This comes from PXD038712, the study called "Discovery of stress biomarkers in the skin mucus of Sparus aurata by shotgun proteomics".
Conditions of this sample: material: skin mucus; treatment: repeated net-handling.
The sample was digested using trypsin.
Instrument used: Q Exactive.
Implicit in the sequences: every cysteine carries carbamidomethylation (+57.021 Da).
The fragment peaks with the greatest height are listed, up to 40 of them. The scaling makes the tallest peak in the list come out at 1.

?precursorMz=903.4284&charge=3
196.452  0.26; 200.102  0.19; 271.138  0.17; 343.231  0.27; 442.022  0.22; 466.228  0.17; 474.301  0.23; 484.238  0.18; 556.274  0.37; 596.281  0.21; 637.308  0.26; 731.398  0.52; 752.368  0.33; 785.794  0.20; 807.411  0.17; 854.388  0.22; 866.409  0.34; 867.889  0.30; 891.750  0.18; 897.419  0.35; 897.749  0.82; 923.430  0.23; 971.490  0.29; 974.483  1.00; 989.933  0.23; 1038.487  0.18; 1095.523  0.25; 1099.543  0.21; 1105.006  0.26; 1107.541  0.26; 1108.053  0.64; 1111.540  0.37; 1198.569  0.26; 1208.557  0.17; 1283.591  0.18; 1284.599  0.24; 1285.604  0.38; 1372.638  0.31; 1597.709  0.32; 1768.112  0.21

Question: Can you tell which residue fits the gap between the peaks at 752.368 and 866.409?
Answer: That is a gap of 114.041, so it matches asparagine (N) (residue mass 114.043).

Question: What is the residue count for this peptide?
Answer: Length: 25 residues.

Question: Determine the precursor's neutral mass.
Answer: Neutral mass = 3 × (m/z − 1.00728) = 2707.263 Da.

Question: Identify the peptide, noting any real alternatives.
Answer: RFYEGVNGPSTQSSSHAGDQELVSR
How sure: 0.99

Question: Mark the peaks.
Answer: int. GVN = 271.138; y(4) = 474.301; y(10)^2+ = 556.274; b(4) = 596.281; y(6) = 731.398; b(6) = 752.368; b(7) = 866.409; b(16)^2+ = 867.889; p-H2O^3+ = 897.419; p-NH3^3+ = 897.749; b(8) = 923.430; y(9) = 974.483; y(10) = 1111.540; y(11) = 1198.569; b(11) = 1208.557; y(12) = 1285.604; y(13) = 1372.638; b(15) = 1597.709

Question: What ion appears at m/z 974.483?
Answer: m/z 974.483 is due to y(9), that is, the last 9 residues (AGDQELVSR), charge 1+.

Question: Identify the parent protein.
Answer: Eukaryotic translation elongation factor 1 delta a (guanine nucleotide exchange protein) (eef1da, A0A671VK25), residues 227 to 251.